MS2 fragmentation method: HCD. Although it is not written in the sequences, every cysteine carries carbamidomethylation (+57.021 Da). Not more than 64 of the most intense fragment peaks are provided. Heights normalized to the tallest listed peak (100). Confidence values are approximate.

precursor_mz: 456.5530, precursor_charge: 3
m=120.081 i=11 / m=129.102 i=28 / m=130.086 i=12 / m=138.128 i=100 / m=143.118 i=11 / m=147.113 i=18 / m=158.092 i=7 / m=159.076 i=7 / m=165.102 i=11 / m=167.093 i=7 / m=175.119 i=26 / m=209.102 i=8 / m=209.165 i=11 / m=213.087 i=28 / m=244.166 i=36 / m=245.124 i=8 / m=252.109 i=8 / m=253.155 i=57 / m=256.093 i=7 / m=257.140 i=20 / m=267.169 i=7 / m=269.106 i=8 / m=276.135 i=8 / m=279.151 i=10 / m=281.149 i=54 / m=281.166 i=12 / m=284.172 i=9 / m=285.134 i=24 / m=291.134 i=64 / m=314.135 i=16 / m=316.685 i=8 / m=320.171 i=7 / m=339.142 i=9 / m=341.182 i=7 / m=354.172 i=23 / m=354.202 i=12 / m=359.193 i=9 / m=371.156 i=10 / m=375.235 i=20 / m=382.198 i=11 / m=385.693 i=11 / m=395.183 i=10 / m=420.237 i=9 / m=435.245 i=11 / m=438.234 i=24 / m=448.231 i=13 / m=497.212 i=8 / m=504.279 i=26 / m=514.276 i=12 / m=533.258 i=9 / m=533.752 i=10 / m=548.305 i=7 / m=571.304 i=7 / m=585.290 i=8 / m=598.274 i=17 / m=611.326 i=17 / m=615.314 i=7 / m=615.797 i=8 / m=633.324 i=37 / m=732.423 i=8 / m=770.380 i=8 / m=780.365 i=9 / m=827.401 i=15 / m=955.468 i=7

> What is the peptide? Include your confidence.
{"HFQQGHEELSR": "99%"}

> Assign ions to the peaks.
175.119 y1; 375.235 y3; 504.279 y4; 633.324 y5; 770.380 y6; 385.693 y6++; 827.401 y7; 955.468 y8; 615.797 y10++; 285.134 b2; 598.274 b5; 497.212 b8++; 158.092 y1-NH3; 245.124 y2-NH3; 615.314 y5-H2O; 533.258 y9-H2O++; 533.752 y9-NH3++; 395.183 b3-H2O; 257.140 a2; 120.081 Imm-F

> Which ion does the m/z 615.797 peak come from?
m/z 615.797 represents y10++, namely the last 10 residues (FQQGHEELSR), charge 2+.